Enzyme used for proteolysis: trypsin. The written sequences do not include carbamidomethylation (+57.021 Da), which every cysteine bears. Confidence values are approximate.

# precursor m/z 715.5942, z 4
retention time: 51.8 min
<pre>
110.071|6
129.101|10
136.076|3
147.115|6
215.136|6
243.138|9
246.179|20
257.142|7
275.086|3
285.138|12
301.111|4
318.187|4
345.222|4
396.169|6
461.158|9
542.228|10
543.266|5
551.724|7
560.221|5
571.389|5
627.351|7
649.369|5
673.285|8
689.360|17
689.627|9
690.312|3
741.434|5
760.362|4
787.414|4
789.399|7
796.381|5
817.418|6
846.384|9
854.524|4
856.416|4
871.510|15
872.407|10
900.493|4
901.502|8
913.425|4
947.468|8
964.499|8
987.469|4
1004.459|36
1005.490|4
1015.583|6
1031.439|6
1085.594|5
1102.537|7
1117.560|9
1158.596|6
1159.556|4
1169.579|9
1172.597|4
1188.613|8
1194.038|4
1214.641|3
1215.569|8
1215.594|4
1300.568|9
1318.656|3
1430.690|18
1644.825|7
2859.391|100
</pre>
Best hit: HFEQMKDDAIVCNIGHFDVEIDVK
Certainty: 90%
Modified residues: only the fixed ones; Theoretical neutral mass: 2858.3368 Da; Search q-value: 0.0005; Measured neutral mass: 2858.348 Da
Assignments:
ion	m/z
y1 +K	147.12
y2 +V	246.18
y7	817.42
y8 +F	964.50
y10 +GH	1158.60
y14	1644.83
y20²⁺	1159.56
b2 +HF	285.14
b4 +EQ	542.23
b5 +M	673.29
b8 +KDD	1031.44
b10 +AI	1215.57
y8-NH3	947.47
b3-H2O	396.17
a2	257.14
prec	2859.39
imm. H	110.07